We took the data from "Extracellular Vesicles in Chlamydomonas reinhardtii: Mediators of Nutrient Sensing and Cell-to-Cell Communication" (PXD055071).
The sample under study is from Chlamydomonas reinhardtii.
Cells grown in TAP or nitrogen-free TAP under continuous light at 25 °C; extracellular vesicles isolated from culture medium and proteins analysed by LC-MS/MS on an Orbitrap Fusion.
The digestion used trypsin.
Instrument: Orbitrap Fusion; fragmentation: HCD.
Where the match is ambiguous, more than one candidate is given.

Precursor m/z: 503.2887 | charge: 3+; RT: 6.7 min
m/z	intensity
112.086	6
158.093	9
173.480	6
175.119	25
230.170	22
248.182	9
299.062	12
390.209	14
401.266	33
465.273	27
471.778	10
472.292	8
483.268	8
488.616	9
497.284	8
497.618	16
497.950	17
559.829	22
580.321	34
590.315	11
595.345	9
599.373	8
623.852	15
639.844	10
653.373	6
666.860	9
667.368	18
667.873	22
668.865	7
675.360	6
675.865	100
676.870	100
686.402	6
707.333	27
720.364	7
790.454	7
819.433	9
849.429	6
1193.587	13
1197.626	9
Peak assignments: imm R-NH3 at 112.086, y1-NH3 at 158.093, y1 at 175.119, cleaved tag at 230.170, y4 at 390.209, b3(2+) at 401.266, prec-H2O(3+) at 497.284, prec-NH3(3+) at 497.618, prec-NH3(3+)+i at 497.950, b6(2+) at 559.829, y9(2+) at 590.315, b7(2+) at 595.345, b8(2+) at 623.852, b9(2+) at 667.368, b9(2+)+i at 667.873, y7 at 707.333
Top hit: [TMT6plex]-VK[TMT6plex]DSTEAGSR
Confidence: 0.99
Close rivals: none found
PTMs: a TMT 6/10/11-plex tag on the N-terminus and a TMT 6/10/11-plex tag on K2
Formula: C57[13C]8H112N16[15N]2O22
Monoisotopic mass: 1506.8408 Da
Matched intensity: 39%
Cleavages seen: 6 of 9
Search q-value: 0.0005
From protein: Mur ligase central domain-containing protein (CHLRE_12g519900v5, A0A2K3D404)
Neutral mass: 1506.844 Da
Residues the ladder does not order: K2-D3, S4-E6